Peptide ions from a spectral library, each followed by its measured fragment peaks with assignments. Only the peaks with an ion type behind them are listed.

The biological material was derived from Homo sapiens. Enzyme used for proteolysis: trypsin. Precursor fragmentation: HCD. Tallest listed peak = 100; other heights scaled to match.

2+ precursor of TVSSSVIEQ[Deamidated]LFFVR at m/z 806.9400
120.081 6 imm(F)
173.128 91 a2
175.119 20 y1
201.123 41 b2
288.157 6 b3
357.176 6 b4-H2O
421.257 16 y3
444.207 7 b5-H2O
543.279 7 b6-H2O
561.292 6 b6
568.323 22 y4
681.408 20 y5
939.491 72 y7
1052.576 100 y8
1151.643 39 y9
1238.677 28 y10
1325.702 32 y11
1412.737 81 y12
P(correct): 90%